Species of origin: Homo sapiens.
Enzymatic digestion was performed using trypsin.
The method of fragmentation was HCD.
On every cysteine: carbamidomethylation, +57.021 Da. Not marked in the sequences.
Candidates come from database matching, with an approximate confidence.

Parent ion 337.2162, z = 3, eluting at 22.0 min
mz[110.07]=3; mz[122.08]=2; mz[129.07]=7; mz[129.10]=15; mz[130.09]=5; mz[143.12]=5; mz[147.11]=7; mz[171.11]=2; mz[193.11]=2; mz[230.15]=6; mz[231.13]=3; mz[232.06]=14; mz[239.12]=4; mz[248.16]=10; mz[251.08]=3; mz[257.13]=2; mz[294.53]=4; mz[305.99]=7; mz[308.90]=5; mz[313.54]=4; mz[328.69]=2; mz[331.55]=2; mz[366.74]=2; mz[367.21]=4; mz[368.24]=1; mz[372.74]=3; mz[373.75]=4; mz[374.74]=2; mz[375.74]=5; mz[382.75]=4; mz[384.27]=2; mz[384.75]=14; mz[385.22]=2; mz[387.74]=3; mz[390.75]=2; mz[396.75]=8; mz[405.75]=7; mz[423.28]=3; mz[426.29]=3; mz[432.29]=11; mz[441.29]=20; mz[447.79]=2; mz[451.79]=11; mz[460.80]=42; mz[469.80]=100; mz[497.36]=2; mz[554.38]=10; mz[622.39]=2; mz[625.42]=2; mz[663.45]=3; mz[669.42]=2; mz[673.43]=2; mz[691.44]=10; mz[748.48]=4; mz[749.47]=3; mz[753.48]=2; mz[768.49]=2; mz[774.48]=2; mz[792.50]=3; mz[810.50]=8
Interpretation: AGLVRKHTK, near certain, 99%
Modifications: none | Formula: C44H80N16O11 | Calculated mass: 1008.6192 Da | Precursor mass error: +7.4 ppm | Explained intensity: 67% | Observed mass: 1008.627 Da | Order not fixed by the main ion series: R5-K6
Assigned peaks:
m/z 147.11: y1
m/z 248.16: y2
m/z 193.11: y3²⁺
m/z 669.42: y5
m/z 768.49: y6
m/z 384.75: y6²⁺
m/z 441.29: y7²⁺
m/z 294.53: y7³⁺
m/z 469.80: y8²⁺
m/z 313.54: y8³⁺
m/z 129.07: b2
m/z 625.42: b6
m/z 129.10: y1-H2O
m/z 130.09: y1-NH3
m/z 230.15: y2-H2O
m/z 367.21: y3-H2O
m/z 375.74: y6-H2O²⁺
m/z 432.29: y7-H2O²⁺
m/z 460.80: y8-H2O²⁺
m/z 372.74: b7-H2O²⁺
m/z 143.12: internal GL-CO
m/z 171.11: internal GL
m/z 239.12: internal HT
m/z 384.27: internal VRK
m/z 426.29: internal GLVR
m/z 497.36: internal LVRK
m/z 110.07: imm. H